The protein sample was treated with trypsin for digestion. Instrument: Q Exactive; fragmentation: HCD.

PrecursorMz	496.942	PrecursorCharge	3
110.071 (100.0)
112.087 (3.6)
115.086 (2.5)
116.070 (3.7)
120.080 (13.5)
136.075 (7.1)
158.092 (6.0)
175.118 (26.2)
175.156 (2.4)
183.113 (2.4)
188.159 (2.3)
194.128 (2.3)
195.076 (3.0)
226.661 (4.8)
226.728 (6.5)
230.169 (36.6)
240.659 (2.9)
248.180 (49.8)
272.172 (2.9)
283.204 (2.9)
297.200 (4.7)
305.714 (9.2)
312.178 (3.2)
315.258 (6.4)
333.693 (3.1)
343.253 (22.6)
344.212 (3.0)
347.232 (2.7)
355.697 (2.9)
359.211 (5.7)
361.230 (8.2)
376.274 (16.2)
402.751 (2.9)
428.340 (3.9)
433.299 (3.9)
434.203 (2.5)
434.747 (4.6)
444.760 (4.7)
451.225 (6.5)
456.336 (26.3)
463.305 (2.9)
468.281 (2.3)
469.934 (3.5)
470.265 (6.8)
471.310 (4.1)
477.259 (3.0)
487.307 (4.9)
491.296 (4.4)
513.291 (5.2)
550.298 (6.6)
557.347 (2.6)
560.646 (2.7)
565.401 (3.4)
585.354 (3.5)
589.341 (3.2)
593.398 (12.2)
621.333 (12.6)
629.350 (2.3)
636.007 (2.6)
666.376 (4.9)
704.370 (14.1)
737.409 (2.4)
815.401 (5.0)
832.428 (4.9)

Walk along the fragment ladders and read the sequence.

The 3+ precursor at m/z 496.942 corresponds to a neutral mass of 1487.804 Da.

The y-ion series, read from the C-terminus, with a start of 19.018 (water plus a proton):
y1 175.118: +156.100 = R
y3 451.225: +276.107 = tentatively E + F, order unknown
y4 550.298: +99.073 = V
y5 621.333: +71.035 = A
Beyond the last y ion, up to the whole peptide (MH+): 867.48 = a gap of unknown composition

Reading the b ions from the N-terminus, with a proton (1.007) as the start:
b1 343.253: +342.246 = L/I with the terminal +229.16
b2 456.336: +113.083 = L/I
b3 593.398: +137.062 = H

From b 593.398, y 621.333 and the neutral mass: 275.09 = tentatively M(+15.99) + Q, order unknown

Putting the steps together: (+229.16)-LLH[275.09]AV[276.107]R. This is not a full sequence. Leu and Ile weigh the same, so both are written L.

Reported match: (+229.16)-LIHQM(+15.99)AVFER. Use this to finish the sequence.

- QM(+15.99): calculated 275.094, observed 275.09
- FE: calculated 276.111, observed 276.107
Total: 1487.812 Da calculated, 1487.804 Da from the precursor.

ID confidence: 0.99
Fragment ions: 110.071 imm H, 230.169 whole tag, 456.336 b2+, 175.118 y1+, 343.253 b1+, 704.370 y6-CH4SO+, 120.080 imm F, 621.333 y5+, 593.398 b3+, 361.230 b4++, 470.265 b6++, 550.298 y4+, 451.225 y3+, 315.258 a1+, 158.092 y1-NH3+, 832.428 y7-CH4SO+, 297.200 b3++, 434.747 b5++, 428.340 a2+, 112.087 imm R-NH3, 565.401 a3+, 434.203 y3-NH3+